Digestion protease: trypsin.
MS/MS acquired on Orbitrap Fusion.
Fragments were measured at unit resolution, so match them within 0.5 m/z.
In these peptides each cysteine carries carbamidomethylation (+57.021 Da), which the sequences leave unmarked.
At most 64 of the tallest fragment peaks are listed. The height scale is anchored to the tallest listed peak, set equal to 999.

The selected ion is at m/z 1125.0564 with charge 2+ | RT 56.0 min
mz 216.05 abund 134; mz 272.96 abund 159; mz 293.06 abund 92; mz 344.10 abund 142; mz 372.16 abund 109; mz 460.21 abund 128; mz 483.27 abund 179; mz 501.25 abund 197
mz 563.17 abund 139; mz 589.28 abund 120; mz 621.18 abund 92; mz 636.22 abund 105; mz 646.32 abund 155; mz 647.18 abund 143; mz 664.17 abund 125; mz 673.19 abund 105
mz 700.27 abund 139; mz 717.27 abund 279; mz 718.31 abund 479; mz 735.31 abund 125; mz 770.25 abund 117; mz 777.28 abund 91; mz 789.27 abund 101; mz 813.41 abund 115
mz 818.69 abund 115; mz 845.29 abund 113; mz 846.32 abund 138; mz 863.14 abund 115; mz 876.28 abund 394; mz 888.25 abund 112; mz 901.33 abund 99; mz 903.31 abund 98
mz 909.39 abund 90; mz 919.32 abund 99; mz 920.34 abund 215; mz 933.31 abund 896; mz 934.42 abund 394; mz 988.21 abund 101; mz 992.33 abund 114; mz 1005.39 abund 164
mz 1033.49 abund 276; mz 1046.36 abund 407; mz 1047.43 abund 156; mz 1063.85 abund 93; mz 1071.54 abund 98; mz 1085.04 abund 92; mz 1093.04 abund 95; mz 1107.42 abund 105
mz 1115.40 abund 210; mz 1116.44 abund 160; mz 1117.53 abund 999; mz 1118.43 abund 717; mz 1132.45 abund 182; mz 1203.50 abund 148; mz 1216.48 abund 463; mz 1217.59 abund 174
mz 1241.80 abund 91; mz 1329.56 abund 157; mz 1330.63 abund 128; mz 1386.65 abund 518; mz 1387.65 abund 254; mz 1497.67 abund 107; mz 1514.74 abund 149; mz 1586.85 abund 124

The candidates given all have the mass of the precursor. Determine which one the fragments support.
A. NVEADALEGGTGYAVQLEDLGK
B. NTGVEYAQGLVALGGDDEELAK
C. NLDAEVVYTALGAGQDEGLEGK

Answer B: NTGVEYAQGLVALGGDDEELAK. How many b and y ions match? 2 for A, 21 for B and 2 for C.

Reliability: 99%
Matched peaks:
  216.05 b2
  272.96 b3
  344.10 a4
  372.16 b4
  460.21 y4
  501.25 b5
  589.28 y5
  636.22 a6
  664.17 b6
  717.27 b7-H2O
  718.31 b7-NH3
  735.31 b7
  845.29 b8-H2O
  846.32 b8-NH3
  876.28 y8
  903.31 b9-NH3
  920.34 b9
  933.31 y9
  934.42 y9 iso1
  1005.39 a10
  1033.49 b10
  1046.36 y10
  1047.43 y10 iso1
  1115.40 b11-NH3
  1116.44 b11-NH3 iso1
  1117.53 y11
  1118.43 y11 iso1
  1132.45 b11
  1203.50 b12
  1216.48 y12
  1217.59 y12 iso1
  1329.56 y13
  1330.63 y13 iso1
  1386.65 y14
  1387.65 y14 iso1
  1497.67 y15-NH3
  1514.74 y15